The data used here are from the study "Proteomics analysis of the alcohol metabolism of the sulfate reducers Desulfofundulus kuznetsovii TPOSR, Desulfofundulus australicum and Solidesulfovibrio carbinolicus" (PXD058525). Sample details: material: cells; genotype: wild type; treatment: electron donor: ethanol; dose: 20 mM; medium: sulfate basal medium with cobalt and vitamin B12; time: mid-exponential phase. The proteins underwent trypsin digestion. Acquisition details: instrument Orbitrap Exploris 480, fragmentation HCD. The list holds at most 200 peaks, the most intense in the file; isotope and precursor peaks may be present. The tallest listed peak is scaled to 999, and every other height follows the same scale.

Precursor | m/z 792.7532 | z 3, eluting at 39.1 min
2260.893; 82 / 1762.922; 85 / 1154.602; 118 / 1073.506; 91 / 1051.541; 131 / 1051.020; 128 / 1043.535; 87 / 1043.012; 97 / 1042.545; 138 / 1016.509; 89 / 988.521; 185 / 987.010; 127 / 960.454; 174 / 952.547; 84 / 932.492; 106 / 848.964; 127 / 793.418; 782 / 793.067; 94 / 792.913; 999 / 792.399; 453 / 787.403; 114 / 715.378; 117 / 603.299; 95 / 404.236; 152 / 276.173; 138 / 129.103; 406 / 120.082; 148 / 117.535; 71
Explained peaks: 603.299 -> y5+ | 960.454 -> y8+ +LED | 715.378 -> y12++ | 848.964 -> y15++ +APV | 987.010 -> y17++ +FE | 1051.020 -> y18++ +Q | 276.173 -> b2+ +FK | 404.236 -> b3+ +Q | 1042.545 -> y18-NH3++ | 120.082 -> Imm-F
Proposed sequence: FKQFEAPVLDKLLEDMPEAR [probable]
PTMs: none
Monoisotopic mass: 2375.2195 Da
Mass error: +7.7 ppm
Matched intensity: 25%
Bond coverage: 6 of 19
Order taken from the database: F1-K2, F4-E5, A6-V8, L9-L12, L13-D15, M16-R20